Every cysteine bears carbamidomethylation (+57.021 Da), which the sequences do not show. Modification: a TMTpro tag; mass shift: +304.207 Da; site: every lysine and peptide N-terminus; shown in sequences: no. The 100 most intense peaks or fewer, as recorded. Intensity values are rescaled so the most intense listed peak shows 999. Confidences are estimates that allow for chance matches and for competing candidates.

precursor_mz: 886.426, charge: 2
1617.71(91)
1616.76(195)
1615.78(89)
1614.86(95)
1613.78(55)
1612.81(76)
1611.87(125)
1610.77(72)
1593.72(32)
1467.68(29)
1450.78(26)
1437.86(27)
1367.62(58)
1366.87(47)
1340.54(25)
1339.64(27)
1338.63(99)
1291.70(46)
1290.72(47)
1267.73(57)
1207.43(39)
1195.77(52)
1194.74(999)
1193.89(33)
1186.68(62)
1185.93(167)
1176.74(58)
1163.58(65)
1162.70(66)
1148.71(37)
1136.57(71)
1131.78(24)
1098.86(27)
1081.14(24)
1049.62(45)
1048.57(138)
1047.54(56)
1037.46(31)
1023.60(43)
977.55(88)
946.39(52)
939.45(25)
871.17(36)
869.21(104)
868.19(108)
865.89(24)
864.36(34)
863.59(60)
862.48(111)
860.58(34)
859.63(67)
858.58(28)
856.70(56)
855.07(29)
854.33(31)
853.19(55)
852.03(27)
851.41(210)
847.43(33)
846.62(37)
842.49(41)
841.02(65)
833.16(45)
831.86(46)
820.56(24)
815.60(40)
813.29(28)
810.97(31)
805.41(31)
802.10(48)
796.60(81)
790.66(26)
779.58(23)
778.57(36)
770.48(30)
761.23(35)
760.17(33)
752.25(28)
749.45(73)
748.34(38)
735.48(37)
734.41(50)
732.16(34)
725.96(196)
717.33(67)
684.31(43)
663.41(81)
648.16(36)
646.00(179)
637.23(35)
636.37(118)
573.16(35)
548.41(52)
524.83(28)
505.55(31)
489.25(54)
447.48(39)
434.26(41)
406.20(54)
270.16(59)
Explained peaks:
1023.60  y8+
1136.57  y9+ +I
1267.73  y10+ +M
1338.63  y11+ +A
434.26  b1+ +E
636.37  b3+ +AM
749.45  b4+ +I
1037.46  b6+ +QC
1366.87  b9+ +SLE
1437.86  b10+ +A
717.33  y6-H2O+
859.63  b5-H2O+
637.23  b3+ M+1
1339.64  y11+ M+1
Putative peptide: EAMIQCSLEACR
Reliability: highly likely
Mods: only the fixed ones | Calculated mass: 1770.8388 Da | Matched intensity: 12% | Bond coverage: 7 of 11 | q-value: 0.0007 | Source protein: Kanadaptin (SLC4A1AP, Q9BWU0) | Position in protein: 371-382 | Protein's organism: Homo sapiens | Observed mass: 1770.837 Da

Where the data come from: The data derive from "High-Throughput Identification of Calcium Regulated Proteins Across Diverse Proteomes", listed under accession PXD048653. This one is from Homo sapiens. Experimental condition: strain: HEK293T; material: cell lysate, soluble fraction after heating; treatment: thermal gradient 42-62 °C (PISA); fraction: 2. The proteins underwent trypsin digestion. Instrument: Orbitrap Eclipse, CID. Fragments were measured at unit resolution, so match them within 0.5 m/z.